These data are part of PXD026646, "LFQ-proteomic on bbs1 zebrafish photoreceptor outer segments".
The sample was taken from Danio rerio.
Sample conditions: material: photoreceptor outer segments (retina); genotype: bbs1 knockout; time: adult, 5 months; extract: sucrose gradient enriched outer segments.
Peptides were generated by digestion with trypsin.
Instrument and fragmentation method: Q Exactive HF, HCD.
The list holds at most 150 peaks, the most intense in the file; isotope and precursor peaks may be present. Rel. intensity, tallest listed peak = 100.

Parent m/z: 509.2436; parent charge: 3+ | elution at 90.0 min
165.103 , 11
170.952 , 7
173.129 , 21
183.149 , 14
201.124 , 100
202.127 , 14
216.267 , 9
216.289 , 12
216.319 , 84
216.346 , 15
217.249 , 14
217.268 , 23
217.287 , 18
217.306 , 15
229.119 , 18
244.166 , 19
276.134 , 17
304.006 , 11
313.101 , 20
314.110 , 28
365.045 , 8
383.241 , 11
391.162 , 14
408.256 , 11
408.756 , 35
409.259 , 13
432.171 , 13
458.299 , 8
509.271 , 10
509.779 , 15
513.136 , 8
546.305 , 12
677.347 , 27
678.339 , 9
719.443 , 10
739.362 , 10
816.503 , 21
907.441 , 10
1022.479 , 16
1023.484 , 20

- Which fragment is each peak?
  [(201.12, "a2"), (202.13, "a2 isotope"), (229.12, "b2"), (383.24, "y3"), (391.16, "int. FQD"), (432.17, "int. MYH"), (546.31, "y4"), (677.35, "y5"), (1022.48, "y8"), (1023.48, "y8 isotope")]

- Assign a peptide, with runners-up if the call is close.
  DIFQDMVMYHVK, firm, 99%

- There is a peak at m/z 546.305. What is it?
  That's y4 at m/z 546.305, in other words the last 4 residues (YHVK), charge 1+.